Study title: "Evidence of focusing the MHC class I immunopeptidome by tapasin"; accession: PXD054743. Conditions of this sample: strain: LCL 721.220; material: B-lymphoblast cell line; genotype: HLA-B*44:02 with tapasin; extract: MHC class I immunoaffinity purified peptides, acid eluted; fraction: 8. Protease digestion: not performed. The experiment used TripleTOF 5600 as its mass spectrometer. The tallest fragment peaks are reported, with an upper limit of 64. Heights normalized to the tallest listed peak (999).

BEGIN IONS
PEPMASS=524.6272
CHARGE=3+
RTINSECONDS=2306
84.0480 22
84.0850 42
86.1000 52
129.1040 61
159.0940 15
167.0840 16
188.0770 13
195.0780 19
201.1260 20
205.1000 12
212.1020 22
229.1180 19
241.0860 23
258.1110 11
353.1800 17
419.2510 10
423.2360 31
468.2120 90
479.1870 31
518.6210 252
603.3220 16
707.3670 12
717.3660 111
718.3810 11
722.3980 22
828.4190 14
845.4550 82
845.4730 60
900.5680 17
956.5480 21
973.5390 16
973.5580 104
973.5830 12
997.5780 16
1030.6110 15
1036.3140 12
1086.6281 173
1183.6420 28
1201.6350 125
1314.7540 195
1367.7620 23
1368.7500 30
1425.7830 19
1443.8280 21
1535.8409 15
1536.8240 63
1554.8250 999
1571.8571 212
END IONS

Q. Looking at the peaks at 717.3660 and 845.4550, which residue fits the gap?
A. It works out to 128.0890, which fits lysine (K) (residue mass 128.0950).

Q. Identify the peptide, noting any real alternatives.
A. QELDIKKNERLW
Posterior probability: 0.99
Alternatives: none found

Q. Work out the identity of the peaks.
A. 159.0940 [W immonium]; 205.1000 [y1]; 241.0860 [b2-17]; 258.1110 [b2]; 353.1800 [b3-18]; 419.2510 [b7-18^2]; 423.2360 [y6^2]; 468.2120 [b4-18]; 518.6210 [precursor-18^3]; 603.3220 [y4]; 717.3660 [y5]; 722.3980 [y11^2]; 845.4550 [y6]; 956.5480 [y7-17]; 973.5580 [y7]; 1086.6281 [y8]; 1183.6420 [y9-18]; 1314.7540 [y10]; 1367.7620 [b11]; 1425.7830 [y11-18]; 1571.8571 [precursor]

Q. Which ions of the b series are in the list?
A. b2 and b11.

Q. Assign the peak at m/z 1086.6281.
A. m/z 1086.6281 is labelled y8, which refers to the last 8 residues (IKKNERLW), charge 1+.